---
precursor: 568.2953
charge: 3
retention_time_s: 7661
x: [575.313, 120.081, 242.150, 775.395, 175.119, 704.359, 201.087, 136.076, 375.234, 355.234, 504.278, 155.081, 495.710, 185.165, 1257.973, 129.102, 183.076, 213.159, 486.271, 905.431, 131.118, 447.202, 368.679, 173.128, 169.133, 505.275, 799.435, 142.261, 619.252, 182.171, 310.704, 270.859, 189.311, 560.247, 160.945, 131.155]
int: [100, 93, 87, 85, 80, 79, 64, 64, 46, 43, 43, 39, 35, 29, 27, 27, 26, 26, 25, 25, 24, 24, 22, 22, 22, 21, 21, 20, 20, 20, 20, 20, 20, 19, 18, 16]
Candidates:
1) LQLIMEAEAEAESIR, probability 0.99
PTMs: none
Stretches of unproven order: L1-Q2, I4-A7, S13-I14
Peak labels: 175.119 -> y1, 375.234 -> y3, 504.278 -> y4, 575.313 -> y5, 704.359 -> y6, 775.395 -> y7, 242.150 -> b2, 355.234 -> b3, 799.435 -> b7, 486.271 -> y4-H2O, 183.076 -> internal EA-H2O, 201.087 -> internal EA

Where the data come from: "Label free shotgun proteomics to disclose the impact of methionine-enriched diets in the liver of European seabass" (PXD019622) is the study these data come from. Sample: Dicentrarchus labrax. The sample: material: liver; time: 85 days of feeding. The protein sample was treated with trypsin for digestion. MS/MS acquired on Q Exactive.